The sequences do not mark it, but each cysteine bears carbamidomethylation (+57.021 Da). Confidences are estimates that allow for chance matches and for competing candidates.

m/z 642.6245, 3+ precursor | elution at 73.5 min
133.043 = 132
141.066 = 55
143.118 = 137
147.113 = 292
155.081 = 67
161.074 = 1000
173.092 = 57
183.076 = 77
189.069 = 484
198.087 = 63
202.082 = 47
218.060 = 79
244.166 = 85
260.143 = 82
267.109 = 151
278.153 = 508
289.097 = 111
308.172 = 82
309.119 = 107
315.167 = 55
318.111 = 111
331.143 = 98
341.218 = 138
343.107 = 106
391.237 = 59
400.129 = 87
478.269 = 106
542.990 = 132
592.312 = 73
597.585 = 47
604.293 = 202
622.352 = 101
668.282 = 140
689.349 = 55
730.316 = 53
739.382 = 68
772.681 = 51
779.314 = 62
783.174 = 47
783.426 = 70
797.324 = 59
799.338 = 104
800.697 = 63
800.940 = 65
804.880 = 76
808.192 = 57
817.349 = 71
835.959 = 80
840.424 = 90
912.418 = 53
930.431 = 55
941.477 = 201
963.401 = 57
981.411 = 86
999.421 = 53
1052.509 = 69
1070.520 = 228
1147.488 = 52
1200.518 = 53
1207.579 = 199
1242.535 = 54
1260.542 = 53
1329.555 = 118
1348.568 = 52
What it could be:
- GMEACGIHETTFNSIMK - 0.99
Modifications: only the fixed ones | Molecular formula: C80H128N22O27S3 | Theoretical neutral mass: 1924.8481 Da | Matched intensity: 62% | Bond coverage: 13 of 16 | Measured neutral mass: 1924.852 Da | Cleavage: one end was not made by the enzyme
Identified fragments:
ion	m/z
y1	147.113
y2	278.153
y3	391.237
y4	478.269
y5	592.312
y6	739.382
y7	840.424
y8	941.477
y9	1070.520
y10	1207.579
y10²⁺	604.293
y12²⁺	689.349
y14²⁺	804.880
b2	189.069
b3	318.111
y2-H2O	260.143
y9-H2O	1052.509
a2	161.074
int NS	202.082
int CG	218.060
int HE	267.109
int ACG	289.097
int GIH	308.172
int NSI	315.167
int CGI	331.143
C(cam) immonium	133.043

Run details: Experimental condition: organism: Pleuromamma xiphias; material: whole body (single copepod); setting: open ocean, subtropical Atlantic, plankton tow. The digest was prepared with trypsin. Acquisition details: instrument Q Exactive, fragmentation HCD.